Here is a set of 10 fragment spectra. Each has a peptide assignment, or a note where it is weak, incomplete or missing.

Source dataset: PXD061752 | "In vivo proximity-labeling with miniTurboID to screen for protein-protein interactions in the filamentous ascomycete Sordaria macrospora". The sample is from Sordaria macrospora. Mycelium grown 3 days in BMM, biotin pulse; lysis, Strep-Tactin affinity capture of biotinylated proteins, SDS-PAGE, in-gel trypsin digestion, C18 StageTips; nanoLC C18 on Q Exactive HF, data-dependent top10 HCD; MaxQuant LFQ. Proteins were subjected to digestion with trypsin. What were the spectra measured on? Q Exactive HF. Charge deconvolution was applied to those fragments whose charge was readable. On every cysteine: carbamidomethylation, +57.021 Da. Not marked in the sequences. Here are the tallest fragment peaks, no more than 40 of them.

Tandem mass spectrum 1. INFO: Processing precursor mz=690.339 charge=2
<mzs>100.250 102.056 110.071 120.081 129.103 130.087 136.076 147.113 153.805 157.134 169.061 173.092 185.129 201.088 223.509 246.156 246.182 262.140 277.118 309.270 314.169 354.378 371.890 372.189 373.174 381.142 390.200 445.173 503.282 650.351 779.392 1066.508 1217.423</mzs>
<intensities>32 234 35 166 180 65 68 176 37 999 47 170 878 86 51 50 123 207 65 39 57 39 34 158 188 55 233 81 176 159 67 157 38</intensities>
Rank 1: IAEGTEEFIQDK - 0.99
Matched intensity: 86%
Neutral mass: 1378.663 Da
Stretches of unproven order: I1-A2, G4-E6
Annotation: 147.113: y1 | 262.140: y2 | 390.200: y3 | 503.282: y4 | 650.351: y5 | 779.392: y6 | 1066.508: y9 | 185.129: b2 | 314.169: b3 | 129.103: y1-H2O | 130.087: y1-NH3 | 372.189: y3-H2O | 373.174: y3-NH3 | 157.134: a2 | 173.092: int AE-CO | 201.088: int AE | 277.118: int EF | 102.056: immonium E | 120.081: immonium F

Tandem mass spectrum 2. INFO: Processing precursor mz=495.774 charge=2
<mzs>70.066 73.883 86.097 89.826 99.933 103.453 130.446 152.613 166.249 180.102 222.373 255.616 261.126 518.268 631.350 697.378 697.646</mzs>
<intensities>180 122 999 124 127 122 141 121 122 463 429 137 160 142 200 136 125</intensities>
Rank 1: IM[+15.9949]VLGATNR - 0.90
Matched intensity: 39%
Neutral mass: 989.533 Da
Stretches of unproven order: I1-M2, G5-R9
Annotation: 518.268: y5 | 631.350: y6 | 261.126: b2 | 86.097: immonium L/I

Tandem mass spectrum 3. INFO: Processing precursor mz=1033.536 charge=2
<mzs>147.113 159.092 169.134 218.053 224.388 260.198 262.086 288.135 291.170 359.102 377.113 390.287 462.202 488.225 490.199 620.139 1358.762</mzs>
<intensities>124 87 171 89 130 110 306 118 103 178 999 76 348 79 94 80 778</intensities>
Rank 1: CTDIFAPGLSILSTWIGSK - 0.90
Matched intensity: 81%
Neutral mass: 2065.057 Da
Stretches of unproven order: C1-T2, F5-A6, P7-I16, G17-S18
Annotation: 147.113: y1 | 291.170: y3 | 1358.762: y13 | 262.086: b2 | 377.113: b3 | 490.199: b4 | 359.102: b3-H2O | 462.202: a4 | 288.135: int TW | 159.092: immonium W

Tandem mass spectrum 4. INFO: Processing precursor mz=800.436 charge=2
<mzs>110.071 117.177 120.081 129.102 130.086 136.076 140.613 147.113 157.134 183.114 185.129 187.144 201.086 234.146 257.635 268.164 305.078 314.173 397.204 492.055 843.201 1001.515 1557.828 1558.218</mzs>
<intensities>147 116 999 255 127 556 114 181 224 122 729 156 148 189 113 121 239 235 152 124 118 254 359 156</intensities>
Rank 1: IAEATLGGLTYLYSK - 0.90
Matched intensity: 47%
Neutral mass: 1598.857 Da
Stretches of unproven order: I1-A2, A4-L12
Annotation: 147.113: y1 | 234.146: y2 | 397.204: y3 | 185.129: b2 | 314.173: b3 | 129.102: y1-H2O | 130.086: y1-NH3 | 157.134: a2 | 201.086: int AE | 136.076: immonium Y

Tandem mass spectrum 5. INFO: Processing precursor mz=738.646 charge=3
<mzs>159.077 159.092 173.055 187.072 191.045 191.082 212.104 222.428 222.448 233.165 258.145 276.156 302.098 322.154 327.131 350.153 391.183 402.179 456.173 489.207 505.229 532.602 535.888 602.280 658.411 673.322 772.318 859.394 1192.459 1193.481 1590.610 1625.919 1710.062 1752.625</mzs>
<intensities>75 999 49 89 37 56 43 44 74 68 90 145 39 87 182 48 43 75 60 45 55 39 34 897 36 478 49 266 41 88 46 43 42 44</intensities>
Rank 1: TYHSDAVTDSEYWGPNDEK - 0.90
Matched intensity: 65%
Neutral mass: 2212.916 Da
Stretches of unproven order: T1-H3, D5-G14, E18-K19
Annotation: 276.156: y2 | 391.183: y3 | 505.229: y4 | 602.280: y5 | 402.179: b3 | 489.207: b4 | 258.145: y2-H2O | 159.077: int DA-CO | 187.072: int DA | 212.104: int PN | 322.154: int YW-CO | 327.131: int PND | 350.153: int YW | 456.173: int PNDE | 159.092: immonium W

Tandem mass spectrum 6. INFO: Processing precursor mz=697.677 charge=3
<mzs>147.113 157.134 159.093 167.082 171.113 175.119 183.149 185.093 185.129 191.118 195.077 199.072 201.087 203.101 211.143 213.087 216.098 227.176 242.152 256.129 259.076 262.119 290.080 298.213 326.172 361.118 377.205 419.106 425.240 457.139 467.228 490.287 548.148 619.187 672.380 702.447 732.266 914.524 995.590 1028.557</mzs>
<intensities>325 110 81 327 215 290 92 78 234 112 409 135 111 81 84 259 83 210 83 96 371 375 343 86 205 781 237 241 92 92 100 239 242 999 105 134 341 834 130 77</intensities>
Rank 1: [-17.0265]-QM[+15.9949]CEAILAFNPDLVITEK - 0.99
Matched intensity: 78%
Neutral mass: 2090.009 Da
Stretches of unproven order: Q1-M2, L7-F9, P11-D12, L13-V14, T16-E17
Annotation: 147.113: y1 | 377.205: y3 | 490.287: y4 | 702.447: y6 | 914.524: y8 | 1028.557: y9 | 259.076: b2 | 419.106: b3 | 548.148: b4 | 619.187: b5 | 732.266: b6 | 195.077: b2-CH4SO | 157.134: int AI-CO | 185.093: int PD-CO | 185.129: int AI | 201.087: int EA | 213.087: int PD | 227.176: int IL | 262.119: int FN | 290.080: int CE | 298.213: int AIL | 326.172: int PDL | 361.118: int CEA | 425.240: int PDLV

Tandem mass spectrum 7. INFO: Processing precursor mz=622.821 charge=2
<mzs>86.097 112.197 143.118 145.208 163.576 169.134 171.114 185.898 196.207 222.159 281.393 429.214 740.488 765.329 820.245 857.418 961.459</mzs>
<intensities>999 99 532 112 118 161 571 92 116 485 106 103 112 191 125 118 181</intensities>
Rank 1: AVLPVDESSEAK - 0.90
Matched intensity: 59%
Neutral mass: 1243.627 Da
Stretches of unproven order: A1-V2, P4-V5, D6-K12
Annotation: 765.329: y7 | 961.459: y9 | 171.114: b2 | 143.118: a2 | 86.097: immonium L/I

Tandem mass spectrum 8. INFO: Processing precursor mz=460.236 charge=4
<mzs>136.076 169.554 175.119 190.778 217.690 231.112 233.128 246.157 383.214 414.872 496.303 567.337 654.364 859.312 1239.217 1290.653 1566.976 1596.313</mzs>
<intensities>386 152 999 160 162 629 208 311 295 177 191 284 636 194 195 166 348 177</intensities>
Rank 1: LPYSEFTAQFSALHAR - 0.90
Matched intensity: 55%
Neutral mass: 1836.915 Da
Stretches of unproven order: L1-F10
Annotation: 175.119: y1 | 246.157: y2 | 383.214: y3 | 496.303: y4 | 567.337: y5 | 654.364: y6 | 136.076: immonium Y

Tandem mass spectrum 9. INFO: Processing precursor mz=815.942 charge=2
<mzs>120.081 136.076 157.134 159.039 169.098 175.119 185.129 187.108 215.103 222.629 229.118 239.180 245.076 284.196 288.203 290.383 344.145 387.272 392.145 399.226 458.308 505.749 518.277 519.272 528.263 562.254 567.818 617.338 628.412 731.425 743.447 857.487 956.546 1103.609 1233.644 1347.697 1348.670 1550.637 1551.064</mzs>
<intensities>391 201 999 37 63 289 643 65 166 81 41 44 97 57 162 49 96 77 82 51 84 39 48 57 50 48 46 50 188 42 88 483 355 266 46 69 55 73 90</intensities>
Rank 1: AIVDEFVNDAVAVIR - 0.99
Matched intensity: 81%
Neutral mass: 1629.869 Da
Stretches of unproven order: A1-I2, A10-V11
Annotation: 175.119: y1 | 288.203: y2 | 387.272: y3 | 458.308: y4 | 628.412: y6 | 743.447: y7 | 857.487: y8 | 956.546: y9 | 1103.609: y10 | 1347.697: y12 | 185.129: b2 | 284.196: b3 | 399.226: b4 | 528.263: b5 | 157.134: a2 | 187.108: int VD-CO | 215.103: int VD | 245.076: int DE | 344.145: int VDE | 392.145: int DEF | 120.081: immonium F

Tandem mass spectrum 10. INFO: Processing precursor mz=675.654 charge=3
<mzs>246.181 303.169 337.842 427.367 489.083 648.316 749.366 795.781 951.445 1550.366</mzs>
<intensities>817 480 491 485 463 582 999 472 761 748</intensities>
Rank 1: VLDM[+15.9949]QDGSIVAMTETGDVK - 0.60 or other - 0.40
Neutral mass: 2023.940 Da
Annotation: 246.181: y2 | 648.316: y6 | 749.366: y7 | 951.445: y9